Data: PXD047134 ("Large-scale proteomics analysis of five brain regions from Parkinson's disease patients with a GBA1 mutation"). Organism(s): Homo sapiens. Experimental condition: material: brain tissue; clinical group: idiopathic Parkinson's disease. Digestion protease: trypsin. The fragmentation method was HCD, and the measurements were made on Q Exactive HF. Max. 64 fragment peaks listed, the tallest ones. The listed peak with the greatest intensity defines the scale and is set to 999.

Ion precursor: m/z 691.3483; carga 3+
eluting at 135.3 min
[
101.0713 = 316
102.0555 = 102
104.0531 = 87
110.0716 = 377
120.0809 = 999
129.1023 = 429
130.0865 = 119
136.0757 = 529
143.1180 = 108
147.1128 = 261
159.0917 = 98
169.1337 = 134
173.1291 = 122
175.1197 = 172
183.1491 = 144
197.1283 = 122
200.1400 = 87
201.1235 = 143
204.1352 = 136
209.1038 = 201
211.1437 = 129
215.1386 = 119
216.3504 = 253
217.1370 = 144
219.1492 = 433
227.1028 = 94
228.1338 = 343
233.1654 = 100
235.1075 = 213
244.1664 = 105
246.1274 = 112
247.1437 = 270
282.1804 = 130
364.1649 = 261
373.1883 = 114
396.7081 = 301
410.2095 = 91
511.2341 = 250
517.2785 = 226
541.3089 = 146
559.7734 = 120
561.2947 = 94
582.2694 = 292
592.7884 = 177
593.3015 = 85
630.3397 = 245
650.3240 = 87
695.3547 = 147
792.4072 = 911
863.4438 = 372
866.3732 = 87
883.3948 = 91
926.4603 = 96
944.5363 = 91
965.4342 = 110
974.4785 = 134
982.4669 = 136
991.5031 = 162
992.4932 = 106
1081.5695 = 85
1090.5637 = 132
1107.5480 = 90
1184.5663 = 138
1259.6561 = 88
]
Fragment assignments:
  147.1128 y1
  204.1352 y2
  364.1649 y3
  511.2341 y4
  582.2694 y5
  695.3547 y6
  792.4072 y7
  396.7081 y7++
  863.4438 y8
  991.5031 y9
  1090.5637 y10
  247.1437 b2
  410.2095 b3
  883.3948 b9
  982.4669 b10
  129.1023 y1-H2O
  130.0865 y1-NH3
  974.4785 y9-NH3
  866.3732 b9-NH3
  965.4342 b10-NH3
  219.1492 a2
  183.1491 PL-CO internal
  200.1400 VQ-CO internal
  211.1437 PL internal
  228.1338 VQ internal
  235.1075 YA internal
  282.1804 APL internal
  101.0713 immonium Q
  120.0809 immonium F
  136.0757 immonium Y
Top candidate: FVYAGSNSGVVQAPLAFC(+57.02)GK, secure, 99%
Modifications: carbamidomethylation on C18
Molecular formula: C94H142N24O27S
Share of listed intensity explained: 64%
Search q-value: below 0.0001
Protein's organism: Homo sapiens
Neutral mass: 2071.023 Da
Residues whose order the peaks leave open: F1-V2, A4-G9